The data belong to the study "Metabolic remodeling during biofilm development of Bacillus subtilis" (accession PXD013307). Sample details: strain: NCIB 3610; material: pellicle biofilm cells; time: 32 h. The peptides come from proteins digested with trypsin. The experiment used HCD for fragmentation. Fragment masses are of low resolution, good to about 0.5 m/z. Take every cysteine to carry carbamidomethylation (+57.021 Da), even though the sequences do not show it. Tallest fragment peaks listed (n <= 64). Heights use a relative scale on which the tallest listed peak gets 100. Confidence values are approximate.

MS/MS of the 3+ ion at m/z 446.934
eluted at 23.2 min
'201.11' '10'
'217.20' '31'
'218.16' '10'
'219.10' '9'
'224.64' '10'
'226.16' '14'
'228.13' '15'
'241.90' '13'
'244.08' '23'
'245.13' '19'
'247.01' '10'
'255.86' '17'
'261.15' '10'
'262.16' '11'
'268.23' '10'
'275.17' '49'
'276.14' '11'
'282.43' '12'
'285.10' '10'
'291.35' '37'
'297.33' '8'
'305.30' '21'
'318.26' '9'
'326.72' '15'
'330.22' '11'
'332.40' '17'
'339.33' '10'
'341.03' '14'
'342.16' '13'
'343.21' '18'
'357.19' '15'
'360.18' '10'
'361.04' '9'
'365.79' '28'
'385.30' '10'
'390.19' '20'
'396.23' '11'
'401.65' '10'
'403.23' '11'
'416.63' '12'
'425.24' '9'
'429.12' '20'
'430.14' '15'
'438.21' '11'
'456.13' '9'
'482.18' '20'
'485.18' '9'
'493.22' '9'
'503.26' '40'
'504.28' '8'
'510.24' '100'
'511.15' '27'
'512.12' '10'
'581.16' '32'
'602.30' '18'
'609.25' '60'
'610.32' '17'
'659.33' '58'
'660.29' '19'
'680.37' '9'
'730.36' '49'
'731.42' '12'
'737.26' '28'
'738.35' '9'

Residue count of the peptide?
Length: 13 residues.

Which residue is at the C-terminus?
Lysine, i.e. K.

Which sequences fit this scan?
QRGPAVAGVLDKK
Assignment confidence: secure, 99%
Competing matches: none close

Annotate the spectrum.
275.17 [y2], 390.19 [y3], 503.26 [y4], 602.30 [y5], 659.33 [y6], 330.22 [y6^2], 730.36 [y7], 365.79 [y7^2], 285.10 [b2], 510.24 [b5], 609.25 [b6], 305.30 [b6^2], 680.37 [b7], 737.26 [b8], 493.22 [b5-17], 504.28 [y4 13C], 511.15 [b5 13C], 610.32 [b6 13C], 660.29 [y6 13C], 731.42 [y7 13C], 738.35 [b8 13C]

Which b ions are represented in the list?
b2, b5, b6, b7 and b8.

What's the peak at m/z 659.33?
The annotation at m/z 659.33 is y6, which stands for the last 6 residues (GVLDKK), charge 1+.

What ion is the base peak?
The annotation at m/z 510.24 is b5, which stands for the first 5 residues (QRGPA), charge 1+.

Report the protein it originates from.
Toxin YwqJ (ywqJ, P96722), residues 478 to 490.